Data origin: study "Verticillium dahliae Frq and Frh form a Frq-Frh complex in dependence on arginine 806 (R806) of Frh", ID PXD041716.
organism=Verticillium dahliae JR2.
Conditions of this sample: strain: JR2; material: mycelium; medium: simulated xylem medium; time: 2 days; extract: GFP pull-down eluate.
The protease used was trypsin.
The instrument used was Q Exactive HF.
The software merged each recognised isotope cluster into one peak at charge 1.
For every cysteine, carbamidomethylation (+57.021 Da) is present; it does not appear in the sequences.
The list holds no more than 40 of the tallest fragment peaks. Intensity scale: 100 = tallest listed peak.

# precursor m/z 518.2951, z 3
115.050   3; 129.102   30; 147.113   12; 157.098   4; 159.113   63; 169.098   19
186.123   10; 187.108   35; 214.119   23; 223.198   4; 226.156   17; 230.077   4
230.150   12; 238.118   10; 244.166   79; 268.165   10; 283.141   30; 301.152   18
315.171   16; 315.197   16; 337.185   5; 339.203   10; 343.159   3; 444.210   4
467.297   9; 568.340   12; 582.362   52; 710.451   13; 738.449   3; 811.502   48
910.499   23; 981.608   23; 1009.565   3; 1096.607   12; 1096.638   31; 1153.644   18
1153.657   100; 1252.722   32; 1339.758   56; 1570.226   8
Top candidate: GGVSVGN[+0.9840]GITKPAVAPK
Confidence in the match: almost certain, 99%
PTMs: deamidation on N7
Calculated monoisotopic mass: 1551.8621 Da
Error: +0.9 ppm
Matched intensity: 84%
Bond coverage: 11 of 16
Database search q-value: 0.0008
Protein's organism: Verticillium dahliae
Matched peaks: 147.113 y1 +K | 244.166 y2 +P | 582.362 y6 | 710.451 y7 +K | 811.502 y8 +T | 981.608 y10 +GI | 1096.638 y11 +N[+0.9840] | 1153.657 y12 +G | 1252.722 y13 +V | 1339.758 y14 +S | 115.050 b2 +GG | 214.119 b3 +V | 301.152 b4 +S | 129.102 y1-18 | 226.156 y2-18 | 283.141 b4-18 | 186.123 a3 | 157.098 internal GV | 159.113 internal VS-28 | 169.098 internal PA | 187.108 internal VS | 230.077 internal GN[+0.9840]G | 230.150 internal TK | 268.165 internal PAV | 339.203 internal PAVA | 343.159 internal GN[+0.9840]GI